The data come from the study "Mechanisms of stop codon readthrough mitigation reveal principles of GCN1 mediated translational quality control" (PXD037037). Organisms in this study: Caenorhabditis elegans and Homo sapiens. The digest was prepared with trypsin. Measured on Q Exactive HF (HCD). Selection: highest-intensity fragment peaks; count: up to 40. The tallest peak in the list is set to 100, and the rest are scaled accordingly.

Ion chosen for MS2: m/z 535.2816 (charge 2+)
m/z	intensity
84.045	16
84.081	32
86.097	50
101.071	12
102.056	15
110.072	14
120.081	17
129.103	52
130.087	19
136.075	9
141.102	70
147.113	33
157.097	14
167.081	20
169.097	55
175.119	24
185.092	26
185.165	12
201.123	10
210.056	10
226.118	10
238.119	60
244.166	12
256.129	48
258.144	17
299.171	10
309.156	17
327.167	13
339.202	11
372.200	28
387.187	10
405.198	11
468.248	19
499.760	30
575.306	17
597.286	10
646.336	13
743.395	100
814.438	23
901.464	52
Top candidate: APSAPAGLEEK
Reliability: confident
Modifications: none; Chemical formula: C46H76N12O17; Theoretical neutral mass: 1068.5451 Da; Backbone bonds with an ion: 8 of 10; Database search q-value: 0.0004; Protein: Neuropeptide-like peptides nlp-40 (nlp-40, Q9N4D8); Protein's organism: Caenorhabditis elegans; Precursor neutral mass: 1068.549 Da; Order taken from the database: G7-L8
Assignments: E-H2O immonium = 84.045 | K-NH3 immonium = 84.081 | L/I immonium = 86.097 | E immonium = 102.056 | y1-H2O = 129.103 | y1-NH3 = 130.087 | a2 = 141.102 | y1 = 147.113 | int PS-CO = 157.097 | int PS-H2O = 167.081 | b2 = 169.097 | int PS = 185.092 | int PAG = 226.118 | b3-H2O = 238.119 | b3 = 256.129 | y2-H2O = 258.144 | a4 = 299.171 | b4-H2O = 309.156 | b4 = 327.167 | int PAGL = 339.202 | y7 2+ = 372.200 | y3-H2O = 387.187 | y3 = 405.198 | int PAGLE = 468.248 | y10 2+ = 499.760 | y5 = 575.306 | int PAGLEE = 597.286 | y6 = 646.336 | y7 = 743.395 | y8 = 814.438 | y9 = 901.464